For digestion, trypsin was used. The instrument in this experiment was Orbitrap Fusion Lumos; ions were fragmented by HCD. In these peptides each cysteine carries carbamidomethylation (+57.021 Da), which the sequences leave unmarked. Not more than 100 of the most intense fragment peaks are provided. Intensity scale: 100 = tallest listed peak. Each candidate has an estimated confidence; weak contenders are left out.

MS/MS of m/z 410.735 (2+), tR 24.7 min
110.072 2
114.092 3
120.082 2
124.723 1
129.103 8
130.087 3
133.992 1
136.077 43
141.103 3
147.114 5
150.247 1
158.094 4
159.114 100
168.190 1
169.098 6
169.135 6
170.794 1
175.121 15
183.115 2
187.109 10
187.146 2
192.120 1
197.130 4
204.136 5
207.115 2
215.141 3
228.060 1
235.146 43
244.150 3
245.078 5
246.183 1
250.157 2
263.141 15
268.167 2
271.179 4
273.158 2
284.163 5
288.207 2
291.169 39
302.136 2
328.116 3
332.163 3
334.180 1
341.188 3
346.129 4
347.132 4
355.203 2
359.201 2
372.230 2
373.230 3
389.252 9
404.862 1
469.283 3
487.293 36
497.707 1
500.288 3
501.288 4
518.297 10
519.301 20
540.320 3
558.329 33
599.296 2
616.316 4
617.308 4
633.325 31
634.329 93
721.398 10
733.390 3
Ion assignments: immonium Y 136.077, a2+ 235.146, y3+ 291.169, y5+ 487.293, y6+ 558.329, b2+ 263.141, y2-NH3+ 187.109, y7+ 721.398, y1-H2O+ 129.103, y2+ 204.136, y1+ 147.114, internal PVS 284.163, y6-H2O+ 540.320, y5++ 244.150, y5-H2O+ 469.283, y1-NH3+ 130.087, internal PVSG 341.188, internal YAP 332.163, y3-H2O+ 273.158, internal APV 268.167, internal APVS 355.203, y4-H2O+ 372.230, b3+ 334.180
Sequence: VYAPVSGK
Probability: 0.99
Modified residues: none | Elemental formula: C38H61N9O11 | Share of listed intensity explained: 43% | Cleavages seen: 6 of 7 | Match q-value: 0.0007 | Stretches of unproven order: P4-V5